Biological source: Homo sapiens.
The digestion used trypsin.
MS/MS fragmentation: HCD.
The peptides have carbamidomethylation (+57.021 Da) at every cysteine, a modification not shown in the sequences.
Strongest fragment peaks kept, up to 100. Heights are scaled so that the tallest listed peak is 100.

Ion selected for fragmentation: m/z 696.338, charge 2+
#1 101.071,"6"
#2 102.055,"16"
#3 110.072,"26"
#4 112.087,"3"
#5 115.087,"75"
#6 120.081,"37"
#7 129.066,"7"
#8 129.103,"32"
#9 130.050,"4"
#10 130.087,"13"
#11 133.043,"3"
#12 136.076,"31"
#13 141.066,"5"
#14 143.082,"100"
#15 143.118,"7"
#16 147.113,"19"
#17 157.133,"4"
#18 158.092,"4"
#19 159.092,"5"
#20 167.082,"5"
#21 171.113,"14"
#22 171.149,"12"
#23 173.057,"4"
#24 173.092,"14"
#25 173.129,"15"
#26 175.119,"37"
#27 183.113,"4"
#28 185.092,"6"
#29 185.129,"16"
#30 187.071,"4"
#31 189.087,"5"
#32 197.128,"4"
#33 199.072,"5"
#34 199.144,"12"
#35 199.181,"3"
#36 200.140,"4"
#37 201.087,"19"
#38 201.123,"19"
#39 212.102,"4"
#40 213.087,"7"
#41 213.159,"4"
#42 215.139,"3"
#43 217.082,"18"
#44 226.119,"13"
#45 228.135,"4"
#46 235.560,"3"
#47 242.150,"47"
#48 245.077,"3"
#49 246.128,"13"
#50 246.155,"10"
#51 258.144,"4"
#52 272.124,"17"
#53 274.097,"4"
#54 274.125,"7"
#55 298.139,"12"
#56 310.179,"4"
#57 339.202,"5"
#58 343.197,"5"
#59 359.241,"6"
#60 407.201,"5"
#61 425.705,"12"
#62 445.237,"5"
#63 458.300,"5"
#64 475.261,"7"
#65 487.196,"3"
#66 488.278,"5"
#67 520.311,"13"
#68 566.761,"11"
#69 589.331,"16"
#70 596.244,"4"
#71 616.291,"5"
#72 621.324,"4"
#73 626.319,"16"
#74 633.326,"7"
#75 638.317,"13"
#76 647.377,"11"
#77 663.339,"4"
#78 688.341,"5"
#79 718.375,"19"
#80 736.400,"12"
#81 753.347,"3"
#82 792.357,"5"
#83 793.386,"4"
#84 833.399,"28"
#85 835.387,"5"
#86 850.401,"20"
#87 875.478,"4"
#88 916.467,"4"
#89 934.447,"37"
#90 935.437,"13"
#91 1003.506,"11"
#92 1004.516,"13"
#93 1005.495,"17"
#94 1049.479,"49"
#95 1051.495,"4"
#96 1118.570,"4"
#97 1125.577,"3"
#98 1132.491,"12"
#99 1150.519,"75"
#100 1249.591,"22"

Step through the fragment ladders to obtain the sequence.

The precursor's neutral mass is 1390.661 Da, given m/z 696.338 and charge 2+.

Here is the y series, read from the C-terminus and starting from water plus a proton (19.018):
y1 175.119: +156.101 = R
y2 246.155: +71.036 = A
y3 359.241: +113.086 = L/I
y4 488.278: +129.037 = E
y5 589.331: +101.053 = T
y6 718.375: +129.044 = E
y7 833.399: +115.024 = D
y8 934.447: +101.048 = T
y9 1049.479: +115.032 = D
y10 1150.519: +101.040 = T
y11 1249.591: +99.072 = V
Final y -> MH+: 142.08 = a mass that would fit A + A

In the b series, reading runs from the N-terminus and begins at a proton (1.007):
b(n) 143.082: +142.075 = a mass that would fit A + A
b(n) 242.150: +99.068 = V
b(n) 343.197: +101.047 = T

That gives [142.075 Da]VTDTDETELAR; these steps do not settle the rest. Mass does not tell L from I, so L stands for either.

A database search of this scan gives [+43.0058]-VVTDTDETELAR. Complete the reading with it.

[+43.0058]-V weighs 142.074, for the gap of 142.075.
The peptide's calculated mass is 1390.658 Da.

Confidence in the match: 99%
Marked peaks:
143.082: b1
1150.519: y10
115.087: a1
1049.479: y9
242.150: b2
175.119: y1
934.447: y8
833.399: y7
1249.591: y11
718.375: y6
201.123: VT internal
217.082: TD internal
102.055: immonium E
589.331: y5
185.129: LA internal
173.129: VT-CO internal
566.761: y10-H2O++
246.155: y2
359.241: y3
488.278: y4
616.291: y11-H2O++
189.087: TD-CO internal
199.072: TD-H2O internal
343.197: b3
183.113: VT-H2O internal
157.133: LA-CO internal
158.092: y1-NH3
245.077: DE internal
112.087: immonium R-NH3